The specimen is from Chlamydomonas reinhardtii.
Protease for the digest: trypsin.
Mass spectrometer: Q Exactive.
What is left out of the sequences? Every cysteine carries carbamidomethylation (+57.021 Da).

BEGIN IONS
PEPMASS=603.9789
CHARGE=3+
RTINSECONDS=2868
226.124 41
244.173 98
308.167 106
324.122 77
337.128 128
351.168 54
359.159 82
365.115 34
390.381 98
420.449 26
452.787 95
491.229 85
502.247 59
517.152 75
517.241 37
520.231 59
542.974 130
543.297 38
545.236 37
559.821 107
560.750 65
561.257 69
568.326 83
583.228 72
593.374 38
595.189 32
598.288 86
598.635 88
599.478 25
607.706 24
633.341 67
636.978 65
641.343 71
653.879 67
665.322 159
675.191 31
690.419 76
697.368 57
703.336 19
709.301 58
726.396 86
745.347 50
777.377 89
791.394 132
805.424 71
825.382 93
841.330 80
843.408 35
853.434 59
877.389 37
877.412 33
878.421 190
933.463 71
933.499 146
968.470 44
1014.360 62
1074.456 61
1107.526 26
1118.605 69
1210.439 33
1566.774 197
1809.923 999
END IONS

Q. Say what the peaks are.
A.
593.37,y5
690.42,y6 +P
933.50,y8 +QD
1118.61,y10 +GK
559.82,y10²⁺
633.34,y11²⁺ +F
726.40,y12²⁺ +W
1566.77,y13 +D
359.16,b3 +DKD
545.24,b4 +W
877.41,b7 +FGK
560.75,b9²⁺ +QD
517.24,a4
1809.92,prec
561.26,b9²⁺ isotope

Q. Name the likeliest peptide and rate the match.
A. DKDWFGKQDPYAVLK
Reliability: 99%